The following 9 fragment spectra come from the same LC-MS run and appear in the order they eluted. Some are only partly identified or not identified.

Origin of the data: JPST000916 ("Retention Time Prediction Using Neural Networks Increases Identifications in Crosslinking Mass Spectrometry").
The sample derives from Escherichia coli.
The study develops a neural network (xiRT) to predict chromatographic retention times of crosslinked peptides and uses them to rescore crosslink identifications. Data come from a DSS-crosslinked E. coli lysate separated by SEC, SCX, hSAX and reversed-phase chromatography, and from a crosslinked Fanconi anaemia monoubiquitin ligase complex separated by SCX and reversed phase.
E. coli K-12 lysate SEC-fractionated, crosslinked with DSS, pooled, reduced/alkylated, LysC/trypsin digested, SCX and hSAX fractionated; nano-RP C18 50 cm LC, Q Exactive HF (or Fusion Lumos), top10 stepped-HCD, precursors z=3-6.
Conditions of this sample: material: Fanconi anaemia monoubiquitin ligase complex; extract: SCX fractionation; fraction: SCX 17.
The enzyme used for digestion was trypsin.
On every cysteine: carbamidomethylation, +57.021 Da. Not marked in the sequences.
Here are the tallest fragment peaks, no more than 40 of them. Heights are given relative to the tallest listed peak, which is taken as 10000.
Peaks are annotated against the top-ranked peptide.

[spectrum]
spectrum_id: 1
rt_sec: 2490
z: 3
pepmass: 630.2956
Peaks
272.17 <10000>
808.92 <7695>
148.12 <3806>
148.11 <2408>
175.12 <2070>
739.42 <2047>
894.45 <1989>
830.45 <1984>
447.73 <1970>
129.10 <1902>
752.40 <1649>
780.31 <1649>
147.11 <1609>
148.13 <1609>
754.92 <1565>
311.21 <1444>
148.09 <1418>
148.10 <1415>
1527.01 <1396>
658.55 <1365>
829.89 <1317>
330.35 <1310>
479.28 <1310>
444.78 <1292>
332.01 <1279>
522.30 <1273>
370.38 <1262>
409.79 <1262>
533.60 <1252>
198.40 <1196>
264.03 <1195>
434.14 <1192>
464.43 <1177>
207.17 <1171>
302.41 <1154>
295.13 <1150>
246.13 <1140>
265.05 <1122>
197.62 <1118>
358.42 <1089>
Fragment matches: no ion series assigned
Best candidate: no peptide assigned

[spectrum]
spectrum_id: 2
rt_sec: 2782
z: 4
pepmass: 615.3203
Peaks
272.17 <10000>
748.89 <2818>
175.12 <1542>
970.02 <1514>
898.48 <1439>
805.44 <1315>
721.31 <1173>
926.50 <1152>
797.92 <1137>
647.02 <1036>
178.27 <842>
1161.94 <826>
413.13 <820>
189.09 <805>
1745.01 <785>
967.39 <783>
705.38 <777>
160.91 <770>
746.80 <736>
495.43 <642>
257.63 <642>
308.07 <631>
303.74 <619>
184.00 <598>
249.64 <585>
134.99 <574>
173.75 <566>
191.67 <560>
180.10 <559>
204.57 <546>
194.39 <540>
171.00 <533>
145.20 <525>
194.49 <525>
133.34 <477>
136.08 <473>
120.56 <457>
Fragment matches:
y_1: 175.12
b_2: 189.09
y_16(3+): 647.02
y_12(2+): 748.89
y_13(2+): 805.44
y_15(2+): 926.50
y_16(2+): 970.02
Best candidate: TSAM[Oxidation]LSEIITEDREHLSLIQR (prob. 0.90)
PTMs: oxidation on M4 | Explained intensity: 25% | Residues the ladder does not order: T1-S2, A3-L5, E7-I8, T10-Q20

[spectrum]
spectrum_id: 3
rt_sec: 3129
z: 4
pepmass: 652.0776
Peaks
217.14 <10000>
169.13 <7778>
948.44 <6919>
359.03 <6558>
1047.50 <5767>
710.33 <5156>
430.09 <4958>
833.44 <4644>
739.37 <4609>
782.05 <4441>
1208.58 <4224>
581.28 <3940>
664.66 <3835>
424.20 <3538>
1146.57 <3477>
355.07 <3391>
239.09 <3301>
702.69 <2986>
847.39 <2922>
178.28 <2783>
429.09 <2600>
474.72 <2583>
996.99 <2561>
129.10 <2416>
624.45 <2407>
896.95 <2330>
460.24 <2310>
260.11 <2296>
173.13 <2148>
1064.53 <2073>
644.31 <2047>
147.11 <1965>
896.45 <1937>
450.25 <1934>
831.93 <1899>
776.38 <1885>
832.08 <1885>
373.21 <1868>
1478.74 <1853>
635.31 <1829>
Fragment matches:
a_2: 217.14
int MQ: 260.11
y_7(2+): 424.20
y_4: 450.25
y_8(2+): 474.72
y_5: 581.28
y_18(3+): 664.66
y_6: 710.33
y_13(2+): 739.37
y_15(2+): 831.93
y_7: 847.39
y_16(2+): 896.45
y_16(2+) 13C: 896.95
y_8: 948.44
y_9: 1047.50
y_10: 1146.57
Best candidate: IMQQLAEEGKTMVVVTHEMGFAR (prob. 0.99)
PTMs: none | Explained intensity: 46% | Residues the ladder does not order: I1-L5, A6-E7, G9-K10, T11-V13, G20-R23

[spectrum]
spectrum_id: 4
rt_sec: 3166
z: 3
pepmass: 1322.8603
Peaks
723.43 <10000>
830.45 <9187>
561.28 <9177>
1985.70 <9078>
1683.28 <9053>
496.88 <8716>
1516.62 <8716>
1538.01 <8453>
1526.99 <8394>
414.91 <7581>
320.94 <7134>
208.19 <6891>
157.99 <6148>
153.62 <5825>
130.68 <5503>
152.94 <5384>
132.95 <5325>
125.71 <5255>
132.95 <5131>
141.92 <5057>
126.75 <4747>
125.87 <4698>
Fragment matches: no ion series assigned
Best candidate: unassigned

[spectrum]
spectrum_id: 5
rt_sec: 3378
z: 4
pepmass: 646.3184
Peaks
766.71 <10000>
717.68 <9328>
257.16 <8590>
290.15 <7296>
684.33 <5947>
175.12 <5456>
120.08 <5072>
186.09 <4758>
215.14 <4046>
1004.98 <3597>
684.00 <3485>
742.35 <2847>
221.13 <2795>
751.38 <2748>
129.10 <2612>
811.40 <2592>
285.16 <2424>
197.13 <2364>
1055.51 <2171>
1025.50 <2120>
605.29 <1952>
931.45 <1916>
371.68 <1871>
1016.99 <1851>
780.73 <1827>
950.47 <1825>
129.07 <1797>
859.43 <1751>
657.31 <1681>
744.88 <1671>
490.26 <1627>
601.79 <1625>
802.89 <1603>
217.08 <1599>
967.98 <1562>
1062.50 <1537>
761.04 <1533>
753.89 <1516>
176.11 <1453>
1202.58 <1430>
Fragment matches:
immonium F: 120.08
b_2: 129.07
y_1: 175.12
b_3: 186.09
int TD: 217.08
a_4: 257.16
b_4: 285.16
y_2: 290.15
y_17(3+): 684.00
y_17(3+) 13C: 684.33
y_18(3+): 717.68
y_12-H2O(2+): 744.88
y_12(2+): 753.89
y_19(3+): 766.71
y_13-NH3(2+): 802.89
y_13(2+): 811.40
y_14-NH3(2+): 859.43
y_16(2+): 967.98
y_17-NH3(2+): 1016.99
y_17(2+): 1025.50
Best candidate: AGGVFTDEAIDAYIALRREEDDR (prob. 0.90)
PTMs: none | Explained intensity: 65% | Residues the ladder does not order: A1-G2, E8-I10, A12-D21

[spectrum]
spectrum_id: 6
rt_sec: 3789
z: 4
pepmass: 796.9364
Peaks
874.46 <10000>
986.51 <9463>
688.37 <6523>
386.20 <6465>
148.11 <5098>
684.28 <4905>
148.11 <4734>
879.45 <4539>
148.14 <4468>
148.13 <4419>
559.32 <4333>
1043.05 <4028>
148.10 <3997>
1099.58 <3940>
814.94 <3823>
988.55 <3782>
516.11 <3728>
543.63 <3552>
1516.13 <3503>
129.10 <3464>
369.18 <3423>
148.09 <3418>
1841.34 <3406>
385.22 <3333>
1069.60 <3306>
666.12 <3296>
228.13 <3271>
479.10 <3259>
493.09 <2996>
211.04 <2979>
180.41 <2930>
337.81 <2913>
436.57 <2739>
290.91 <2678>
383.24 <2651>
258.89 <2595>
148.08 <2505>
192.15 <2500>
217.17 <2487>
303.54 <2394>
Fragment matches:
y_1-H2O: 129.10
y_7-H2O(2+): 385.22
y_3-NH3: 386.20
b_15(3+): 543.63
y_5: 559.32
y_6: 688.37
b_15(2+): 814.94
y_8: 874.46
b_16(2+): 879.45
b_18(2+): 986.51
b_19(2+): 1043.05
b_20(2+): 1099.58
Best candidate: LKDFNIKTDLGPASQEVDLIISVEGVQQK (prob. 0.90)
PTMs: none | Explained intensity: 40% | Residues the ladder does not order: L1-Q15, V17-D18, S22-V23, G25-K29

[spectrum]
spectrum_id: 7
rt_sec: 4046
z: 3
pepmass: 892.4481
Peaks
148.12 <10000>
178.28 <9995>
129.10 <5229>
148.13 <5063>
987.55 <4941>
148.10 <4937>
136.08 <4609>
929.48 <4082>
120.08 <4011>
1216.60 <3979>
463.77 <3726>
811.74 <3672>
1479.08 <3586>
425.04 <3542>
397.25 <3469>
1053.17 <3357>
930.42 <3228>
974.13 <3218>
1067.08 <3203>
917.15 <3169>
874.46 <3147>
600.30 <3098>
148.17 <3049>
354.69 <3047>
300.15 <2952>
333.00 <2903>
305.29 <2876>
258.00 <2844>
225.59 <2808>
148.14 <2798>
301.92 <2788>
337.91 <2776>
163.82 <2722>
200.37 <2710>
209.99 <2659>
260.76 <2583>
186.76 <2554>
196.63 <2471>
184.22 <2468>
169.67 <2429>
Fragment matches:
immonium F: 120.08
y_1-H2O: 129.10
immonium Y: 136.08
y_7: 874.46
y_15-NH3(2+): 929.48
b_8: 930.42
y_8: 987.55
y_20(2+): 1216.60
Best candidate: KDPPFDTEFIYATYILERAEEK (prob. 0.60)

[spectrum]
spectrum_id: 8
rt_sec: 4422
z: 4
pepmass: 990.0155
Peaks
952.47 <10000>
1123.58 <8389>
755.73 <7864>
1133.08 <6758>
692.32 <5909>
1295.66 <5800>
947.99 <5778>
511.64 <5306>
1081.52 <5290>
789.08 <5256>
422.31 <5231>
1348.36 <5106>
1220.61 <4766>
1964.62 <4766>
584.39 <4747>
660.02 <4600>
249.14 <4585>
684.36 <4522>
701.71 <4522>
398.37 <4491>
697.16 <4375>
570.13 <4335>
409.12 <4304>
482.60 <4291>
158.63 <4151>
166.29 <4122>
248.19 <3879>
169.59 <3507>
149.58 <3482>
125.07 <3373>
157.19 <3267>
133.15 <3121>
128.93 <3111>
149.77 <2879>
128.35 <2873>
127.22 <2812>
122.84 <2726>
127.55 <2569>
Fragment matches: no ion series assigned
Best candidate: not identified

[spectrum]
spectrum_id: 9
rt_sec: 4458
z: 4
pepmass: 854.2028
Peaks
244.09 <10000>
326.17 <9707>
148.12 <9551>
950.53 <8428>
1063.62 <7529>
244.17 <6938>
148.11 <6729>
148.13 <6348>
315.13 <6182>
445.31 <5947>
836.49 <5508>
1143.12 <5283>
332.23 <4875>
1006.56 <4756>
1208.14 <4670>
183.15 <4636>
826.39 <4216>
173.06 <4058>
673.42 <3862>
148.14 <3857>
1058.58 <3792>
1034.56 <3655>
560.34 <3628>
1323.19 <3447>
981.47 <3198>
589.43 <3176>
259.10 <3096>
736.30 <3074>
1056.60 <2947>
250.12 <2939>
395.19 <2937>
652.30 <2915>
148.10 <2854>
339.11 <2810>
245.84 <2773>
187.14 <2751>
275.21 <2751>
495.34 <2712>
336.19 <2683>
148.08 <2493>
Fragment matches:
b_2: 173.06
b_3: 244.09
y_2: 244.17
b_4: 315.13
b_13(2+): 652.30
y_18(2+): 1006.56
Best candidate: DGAALGYSHGFNIVEVGEQIRKDITVVMVAPK (prob. 0.60)